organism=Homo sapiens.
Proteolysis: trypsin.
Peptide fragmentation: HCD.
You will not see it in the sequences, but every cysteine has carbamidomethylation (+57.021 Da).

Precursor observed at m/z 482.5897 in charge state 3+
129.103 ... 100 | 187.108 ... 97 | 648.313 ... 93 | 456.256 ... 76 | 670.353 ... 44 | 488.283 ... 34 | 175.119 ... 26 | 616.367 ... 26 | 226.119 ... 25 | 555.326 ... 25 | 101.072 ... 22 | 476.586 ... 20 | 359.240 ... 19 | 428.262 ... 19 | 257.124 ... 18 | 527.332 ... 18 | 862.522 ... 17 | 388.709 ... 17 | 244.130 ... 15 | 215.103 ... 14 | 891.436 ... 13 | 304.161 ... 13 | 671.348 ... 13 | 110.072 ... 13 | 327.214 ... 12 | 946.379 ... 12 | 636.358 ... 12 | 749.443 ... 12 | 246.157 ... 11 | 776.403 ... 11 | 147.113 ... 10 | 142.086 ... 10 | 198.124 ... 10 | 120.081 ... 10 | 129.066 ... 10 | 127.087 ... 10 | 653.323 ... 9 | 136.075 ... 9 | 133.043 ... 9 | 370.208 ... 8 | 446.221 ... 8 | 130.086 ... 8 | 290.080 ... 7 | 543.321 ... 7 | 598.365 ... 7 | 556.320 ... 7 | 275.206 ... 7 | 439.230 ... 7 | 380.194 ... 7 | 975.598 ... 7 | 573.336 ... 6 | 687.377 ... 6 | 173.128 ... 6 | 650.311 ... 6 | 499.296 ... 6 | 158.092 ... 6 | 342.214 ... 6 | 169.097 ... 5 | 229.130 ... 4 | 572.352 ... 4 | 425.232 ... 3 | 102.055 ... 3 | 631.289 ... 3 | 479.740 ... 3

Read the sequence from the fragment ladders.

The precursor ion at m/z 482.5897 carries charge 3+, so its neutral mass is 1444.747 Da.

From a start of water plus a proton (19.018), the y ions read from the C-terminal end:
y1 175.119: +156.101 = R
y2 246.157: +71.038 = A
y3 359.240: +113.083 = L/I
y4 488.283: +129.043 = E
y5 648.313: +160.030 = C(+57.02)
y6 776.403: +128.090 = K
y7 891.436: +115.033 = possibly D
Delta (MH+ - last y): 554.32 = unidentified residues

b series (read from the N-terminus; start 1.007, a proton):
b(n) 327.214: +326.207 = unidentified residues
b(n) 456.256: +129.042 = E
b(n) 555.326: +99.070 = V
b(n) 670.353: +115.027 = possibly D

What the steps support is [326.207]EV[115.027]KCELAR; they leave the rest open. L = Leu or Ile.

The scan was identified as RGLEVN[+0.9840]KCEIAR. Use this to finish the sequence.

RGL weighs 326.207, for the gap of 326.207.
N[+0.9840] weighs 115.027, for the gap of 115.027.
Its calculated mass is 1444.746 Da, and the precursor gives 1444.747.

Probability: 0.99
Peaks accounted for: E immonium (102.055), C(cam) immonium (133.043), y(1)-NH3 (158.092), y(1) (175.119), internal-VN[+0.9840]-CO (187.108), internal-VN[+0.9840] (215.103), y(2)-NH3 (229.130), internal-N[+0.9840]K (244.130), y(2) (246.157), internal-CE (290.080), b(3) (327.214), y(3)-NH3 (342.214), y(3) (359.240), y(6)-NH3 2+ (380.194), y(6) 2+ (388.709), a(4) (428.262), b(4)-NH3 (439.230), y(7) 2+ (446.221), b(4) (456.256), precursor-H2O 3+ (476.586), b(8) 2+ (479.740), y(4) (488.283), a(5) (527.332), b(5) (555.326), y(5)-NH3 (631.289), y(5) (648.313), b(6)-NH3 (653.323), b(6) (670.353), y(6) (776.403), y(7) (891.436)